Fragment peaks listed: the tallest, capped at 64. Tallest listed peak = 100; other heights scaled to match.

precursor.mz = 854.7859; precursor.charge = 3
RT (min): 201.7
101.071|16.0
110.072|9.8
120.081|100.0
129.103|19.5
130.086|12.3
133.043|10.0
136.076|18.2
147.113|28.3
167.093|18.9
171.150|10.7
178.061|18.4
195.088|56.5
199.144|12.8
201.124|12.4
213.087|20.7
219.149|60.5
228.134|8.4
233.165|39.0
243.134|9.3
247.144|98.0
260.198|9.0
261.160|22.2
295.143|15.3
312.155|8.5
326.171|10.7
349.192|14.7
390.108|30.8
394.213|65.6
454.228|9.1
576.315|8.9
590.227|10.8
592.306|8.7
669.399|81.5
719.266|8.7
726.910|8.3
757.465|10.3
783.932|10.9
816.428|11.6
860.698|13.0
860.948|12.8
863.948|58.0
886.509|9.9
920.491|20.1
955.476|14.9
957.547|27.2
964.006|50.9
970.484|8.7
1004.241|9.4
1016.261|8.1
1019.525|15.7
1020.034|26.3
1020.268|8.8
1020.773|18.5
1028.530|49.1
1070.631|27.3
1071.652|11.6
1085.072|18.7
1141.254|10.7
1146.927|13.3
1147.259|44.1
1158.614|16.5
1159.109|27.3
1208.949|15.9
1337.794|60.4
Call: VFFIESIC(+57.02)NDPGIIAENIRQVK (confidence 0.99)
Elemental formula: C115H184N30O34S; Precursor mass error: +1.8 ppm; Explained intensity: 71%; Backbone bonds with an ion: 14 of 21; Organism: Homo sapiens; Stretches of unproven order: V1-F2, P11-I13, N17-V21
Annotation:
  101.071 Imm-Q
  120.081 Imm-F
  129.103 y1-H2O+
  130.086 y1-NH3+
  133.043 Imm-C(cam)
  147.113 y1+
  201.124 internal SI
  213.087 internal DP
  219.149 a2+
  228.134 internal NI
  233.165 internal FI-CO
  243.134 internal IE
  247.144 b2+
  261.160 internal FI
  295.143 internal FF
  390.108 internal C(+57.02)ND
  394.213 b3+
  669.399 y12++
  726.910 y13++
  757.465 y6+
  783.932 y14++
  863.948 y15++
  886.509 y7+
  920.491 y16++
  957.547 y8+
  964.006 y17++
  1019.525 y18-H2O++
  1020.034 y18-H2O++ M+1
  1028.530 y18++
  1070.631 y9+
  1085.072 y19++
  1158.614 y20++
  1159.109 y20++ M+1
  1337.794 y12+

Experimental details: Biological source: Homo sapiens. The peptides result from digestion with trypsin. The peptide ions were fragmented by HCD.